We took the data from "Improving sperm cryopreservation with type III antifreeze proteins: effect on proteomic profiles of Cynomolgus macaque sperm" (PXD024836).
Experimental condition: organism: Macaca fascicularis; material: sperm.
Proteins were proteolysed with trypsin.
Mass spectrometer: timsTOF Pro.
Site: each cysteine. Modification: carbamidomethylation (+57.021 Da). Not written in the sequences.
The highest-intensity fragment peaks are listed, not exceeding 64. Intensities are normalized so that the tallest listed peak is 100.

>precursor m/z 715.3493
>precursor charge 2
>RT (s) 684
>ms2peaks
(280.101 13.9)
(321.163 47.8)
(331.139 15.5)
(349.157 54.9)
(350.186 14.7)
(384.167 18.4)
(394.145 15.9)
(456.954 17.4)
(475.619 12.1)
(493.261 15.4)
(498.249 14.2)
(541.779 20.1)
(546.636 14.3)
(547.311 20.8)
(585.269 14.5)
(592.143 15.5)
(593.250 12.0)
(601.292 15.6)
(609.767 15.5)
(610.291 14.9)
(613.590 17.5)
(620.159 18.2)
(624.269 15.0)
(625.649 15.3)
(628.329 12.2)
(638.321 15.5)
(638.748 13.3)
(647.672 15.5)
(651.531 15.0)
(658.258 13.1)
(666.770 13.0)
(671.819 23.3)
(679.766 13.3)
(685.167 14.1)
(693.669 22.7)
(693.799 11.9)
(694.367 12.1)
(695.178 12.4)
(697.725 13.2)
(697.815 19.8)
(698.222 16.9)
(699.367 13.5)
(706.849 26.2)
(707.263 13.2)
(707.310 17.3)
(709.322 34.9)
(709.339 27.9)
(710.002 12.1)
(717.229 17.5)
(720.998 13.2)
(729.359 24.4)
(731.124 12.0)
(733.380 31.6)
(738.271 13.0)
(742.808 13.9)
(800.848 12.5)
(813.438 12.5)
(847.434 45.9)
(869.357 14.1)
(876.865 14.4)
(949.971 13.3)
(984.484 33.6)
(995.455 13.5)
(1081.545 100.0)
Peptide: PGGHPHNWTAISR (probable)
Elemental formula: C63H92N22O17
Calculated monoisotopic mass: 1428.7011 Da
Error: -11.9 ppm
Intensity explained: 32%
Backbone bonds with an ion: 6 of 12
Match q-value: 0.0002
Precursor neutral mass: 1428.684 Da
Cleavage: one end was not made by the enzyme
Annotation: y5 (547.311); y6 (733.380); y7 (847.434); y8 (984.484); y9 (1081.545); y11++ (638.321); b4 (349.157); y10-NH3++ (601.292); a4 (321.163); precursor-NH3++ (706.849)